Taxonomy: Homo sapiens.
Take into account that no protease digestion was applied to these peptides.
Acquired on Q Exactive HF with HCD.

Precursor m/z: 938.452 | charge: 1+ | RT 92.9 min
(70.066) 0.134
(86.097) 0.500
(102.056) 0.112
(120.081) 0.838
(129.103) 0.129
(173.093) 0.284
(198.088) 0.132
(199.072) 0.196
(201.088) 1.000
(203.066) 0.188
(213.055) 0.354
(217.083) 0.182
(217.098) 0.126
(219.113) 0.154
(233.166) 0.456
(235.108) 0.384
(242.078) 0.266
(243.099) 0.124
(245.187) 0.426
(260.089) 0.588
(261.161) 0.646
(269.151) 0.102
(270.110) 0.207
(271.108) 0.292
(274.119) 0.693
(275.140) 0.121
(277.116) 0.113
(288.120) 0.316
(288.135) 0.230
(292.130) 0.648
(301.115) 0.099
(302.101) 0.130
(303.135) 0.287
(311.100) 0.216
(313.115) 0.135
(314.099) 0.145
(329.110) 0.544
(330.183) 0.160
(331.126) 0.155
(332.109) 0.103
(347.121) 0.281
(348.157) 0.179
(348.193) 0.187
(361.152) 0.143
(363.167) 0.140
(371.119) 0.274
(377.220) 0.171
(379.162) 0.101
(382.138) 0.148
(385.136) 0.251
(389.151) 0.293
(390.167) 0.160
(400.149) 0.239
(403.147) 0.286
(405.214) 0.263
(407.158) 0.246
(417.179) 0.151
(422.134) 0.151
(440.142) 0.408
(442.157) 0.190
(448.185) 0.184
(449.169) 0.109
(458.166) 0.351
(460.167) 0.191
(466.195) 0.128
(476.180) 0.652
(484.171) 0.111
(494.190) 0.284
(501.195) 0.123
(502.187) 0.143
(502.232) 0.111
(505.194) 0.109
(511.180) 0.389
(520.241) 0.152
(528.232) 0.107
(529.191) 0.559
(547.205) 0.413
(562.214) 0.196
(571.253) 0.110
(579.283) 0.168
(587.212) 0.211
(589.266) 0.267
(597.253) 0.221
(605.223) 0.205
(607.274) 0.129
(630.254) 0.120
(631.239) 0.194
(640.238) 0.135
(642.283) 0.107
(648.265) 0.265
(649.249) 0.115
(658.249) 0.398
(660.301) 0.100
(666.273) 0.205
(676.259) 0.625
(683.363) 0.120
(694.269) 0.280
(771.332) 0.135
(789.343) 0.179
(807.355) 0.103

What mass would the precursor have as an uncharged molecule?
937.445 Da, calculated as (m/z − 1.00728) × 1.

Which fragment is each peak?
imm. L/I (86.097), imm. E (102.056), imm. F (120.081), a2+ (173.093), b2+ (201.088), SDG-H2O internal (242.078), y2+ (245.187), SDG internal (260.089), GSF-H2O internal (274.119), b3+ (288.120), GSF internal (292.130), ESD-H2O internal (314.099), SFL-H2O internal (330.183), ESD internal (332.109), SDGS internal (347.121), SFL internal (348.193), b4-H2O+ (385.136), b4+ (403.147), GSFL internal (405.214), DGSF internal (407.158), b5-H2O+ (442.157), b5+ (460.167), b6-H2O+ (529.191), b6+ (547.205), a7+ (666.273), b7-H2O+ (676.259), b7+ (694.269), b8-H2O+ (789.343), b8+ (807.355)

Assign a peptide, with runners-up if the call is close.
AESDGSFLL [confident]

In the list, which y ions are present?
y2.

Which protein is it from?
Mitochondrial inner membrane m-AAA protease component AFG3L2 (AFG3L2, Q9Y4W6), residues 247 to 255.

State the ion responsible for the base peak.
Peak m/z 201.088 -> b2+: the first 2 residues (AE), charge 1+.

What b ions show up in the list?
b2, b3, b4, b5, b6, b7 and b8.